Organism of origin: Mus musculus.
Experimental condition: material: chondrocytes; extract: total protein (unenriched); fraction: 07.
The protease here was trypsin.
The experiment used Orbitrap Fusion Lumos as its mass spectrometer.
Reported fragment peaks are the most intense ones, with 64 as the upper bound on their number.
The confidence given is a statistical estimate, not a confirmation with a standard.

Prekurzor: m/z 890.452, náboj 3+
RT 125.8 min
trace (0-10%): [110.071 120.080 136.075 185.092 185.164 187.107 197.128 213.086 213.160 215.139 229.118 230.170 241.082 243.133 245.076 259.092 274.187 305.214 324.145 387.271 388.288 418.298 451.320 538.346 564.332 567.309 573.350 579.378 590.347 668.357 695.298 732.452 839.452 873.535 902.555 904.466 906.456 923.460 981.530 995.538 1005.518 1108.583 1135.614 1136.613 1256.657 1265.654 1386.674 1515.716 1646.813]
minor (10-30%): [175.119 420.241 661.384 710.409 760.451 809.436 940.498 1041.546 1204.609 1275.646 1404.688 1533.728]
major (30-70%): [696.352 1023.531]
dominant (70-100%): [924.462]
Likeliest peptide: [+304.2071]-DFELDVLEEAYTTEHWLVR - almost certain, 99%
Elemental formula: C116[13C]7H182N26[15N]2O38
Cleavages seen: 18 of 18
Measured neutral mass: 2668.334 Da
Order not fixed by the main ion series: none
Identified fragments: 110.071: H immonium | 120.080: F immonium | 136.075: Y immonium | 175.119: y1 | 185.164: int. VL-CO | 213.160: int. VL | 215.139: int. EL-CO | 229.118: int. LD | 241.082: int. EE-H2O | 243.133: int. EL | 259.092: int. EE | 274.187: y2 | 305.214: tag ion | 324.145: int. HW | 387.271: y3 | 420.241: b1 | 567.309: b2 | 573.350: y4 | 668.357: a3 | 696.352: b3 | 710.409: y5 | 809.436: b4 | 839.452: y6 | 906.456: b5-H2O | 924.462: b5 | 940.498: y7 | 995.538: a6 | 1005.518: b6-H2O | 1023.531: b6 | 1041.546: y8 | 1136.613: b7 | 1204.609: y9 | 1265.654: b8 | 1275.646: y10 | 1386.674: y11-H2O | 1404.688: y11 | 1515.716: y12-H2O | 1533.728: y12 | 1646.813: y13
Likely co-fragmented peptide: [+304.2071]-LGDAVILGAGQLFQAQQDLLHR, 3+, precursor 889.84. Ions: 538.346: y4 | 590.347: b3 | 661.384: b4 | 760.451: b5 | 873.535: b6 | 1108.583: y9